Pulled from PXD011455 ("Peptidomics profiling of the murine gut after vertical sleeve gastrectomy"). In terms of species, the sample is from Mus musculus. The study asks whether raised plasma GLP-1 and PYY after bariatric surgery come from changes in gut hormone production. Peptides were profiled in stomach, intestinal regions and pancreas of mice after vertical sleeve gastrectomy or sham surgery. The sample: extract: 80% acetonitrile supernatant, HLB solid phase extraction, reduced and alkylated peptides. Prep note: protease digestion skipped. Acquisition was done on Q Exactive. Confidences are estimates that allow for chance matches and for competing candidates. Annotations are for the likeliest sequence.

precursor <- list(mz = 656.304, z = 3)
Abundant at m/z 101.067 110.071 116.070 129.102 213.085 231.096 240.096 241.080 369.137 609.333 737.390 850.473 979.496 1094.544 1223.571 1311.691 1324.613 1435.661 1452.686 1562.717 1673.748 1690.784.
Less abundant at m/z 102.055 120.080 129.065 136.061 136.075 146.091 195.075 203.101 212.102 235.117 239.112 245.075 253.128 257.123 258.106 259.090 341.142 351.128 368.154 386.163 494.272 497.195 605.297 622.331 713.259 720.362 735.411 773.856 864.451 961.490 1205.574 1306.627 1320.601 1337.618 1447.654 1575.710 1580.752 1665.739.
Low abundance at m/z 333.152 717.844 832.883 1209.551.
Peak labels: 116.070 y1 +P, 253.128 y2 +H, 609.333 y5 +DKI, 737.390 y6 +Q, 850.473 y7 +L, 1094.544 y9 +DE, 1223.571 y10 +E, 1324.613 y11 +T, 1452.686 y12 +Q, 1580.752 y13 +Q, 259.090 b2 +EE, 235.117 y2-H2O, 720.362 y6-NH3, 961.490 y8-H2O, 1205.574 y10-H2O, 1306.627 y11-H2O, 1435.661 y12-NH3, 717.844 y12-H2O++, 1562.717 y13-H2O, 1690.784 y14-H2O, 241.080 b2-H2O, 369.137 b3-H2O, 497.195 b4-H2O, 102.055 a1, 231.096 a2, 240.096 internal EQ-H2O, 245.075 internal ED, 257.123 internal QQ, 258.106 internal EQ, 368.154 internal EQQ-H2O, 386.163 internal EQQ, 494.272 internal DKIH, 110.071 Imm-H
Sequence: EEQQQTEDELQDKIHP (prob. 0.99)
Formula: C81H127N23O34
Intensity explained: 64%
Bonds covered: 11 of 15
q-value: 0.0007
Protein: Beta-casein (CSN2, P02666)
Protein's organism: Bos taurus
Observed mass: 1965.890 Da
Order taken from the database: D8-E9, D12-I14